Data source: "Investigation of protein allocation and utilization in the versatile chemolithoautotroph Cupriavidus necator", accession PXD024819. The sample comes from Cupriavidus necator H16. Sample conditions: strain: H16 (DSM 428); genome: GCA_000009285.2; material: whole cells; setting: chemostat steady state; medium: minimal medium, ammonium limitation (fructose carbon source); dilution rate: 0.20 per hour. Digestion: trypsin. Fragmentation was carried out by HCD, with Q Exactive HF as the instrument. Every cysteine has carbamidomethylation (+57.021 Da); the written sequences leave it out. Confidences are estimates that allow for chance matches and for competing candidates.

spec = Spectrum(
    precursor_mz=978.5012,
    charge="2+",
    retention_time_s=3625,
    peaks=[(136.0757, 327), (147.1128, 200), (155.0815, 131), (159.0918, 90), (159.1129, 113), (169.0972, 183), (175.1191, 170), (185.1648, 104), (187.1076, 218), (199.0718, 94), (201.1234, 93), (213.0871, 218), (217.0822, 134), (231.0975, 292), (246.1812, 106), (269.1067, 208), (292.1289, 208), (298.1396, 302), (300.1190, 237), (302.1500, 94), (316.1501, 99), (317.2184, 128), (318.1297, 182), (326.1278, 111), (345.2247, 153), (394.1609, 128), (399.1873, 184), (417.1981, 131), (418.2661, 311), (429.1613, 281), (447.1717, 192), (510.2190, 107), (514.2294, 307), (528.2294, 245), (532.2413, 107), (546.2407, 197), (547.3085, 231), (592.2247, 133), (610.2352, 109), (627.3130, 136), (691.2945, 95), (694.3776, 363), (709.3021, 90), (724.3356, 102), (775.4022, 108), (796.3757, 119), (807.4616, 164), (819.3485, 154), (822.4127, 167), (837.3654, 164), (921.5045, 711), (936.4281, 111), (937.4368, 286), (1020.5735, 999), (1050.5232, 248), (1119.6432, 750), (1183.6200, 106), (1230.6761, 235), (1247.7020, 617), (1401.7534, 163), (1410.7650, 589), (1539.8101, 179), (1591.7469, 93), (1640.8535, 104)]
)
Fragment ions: 136.08 -> Y immonium, 147.11 -> y_1, 159.11 -> a_2, 169.10 -> b_2-H2O, 187.11 -> b_2, 199.07 -> int(SE-H2O), 213.09 -> int(ET-H2O), 217.08 -> int(SE), 231.10 -> int(ET), 246.18 -> y_2, 292.13 -> int(YQ), 298.14 -> b_3-H2O, 300.12 -> int(SET-H2O), 316.15 -> b_3, 317.22 -> y_3, 318.13 -> int(SET), 394.16 -> int(TEY), 399.19 -> b_4-H2O, 417.20 -> b_4, 418.27 -> y_4, 447.17 -> int(SETE), 528.23 -> b_5-H2O, 546.24 -> b_5, 547.31 -> y_5, 691.29 -> b_6-H2O, 694.38 -> y_6, 709.30 -> b_6, 807.46 -> y_7, 819.35 -> b_7-H2O, 837.37 -> b_7, 921.50 -> y_8, 936.43 -> b_8, 1020.57 -> y_9, 1119.64 -> y_10, 1230.68 -> y_11-NH3, 1247.70 -> y_11, 1410.77 -> y_12, 1539.81 -> y_13, 1640.85 -> y_14
First choice: VSETEYQVVNLFETAVK
Assignment confidence: confident
Other contenders: none
Theoretical neutral mass: 1954.9888 Da; Residues the ladder does not order: V1-S2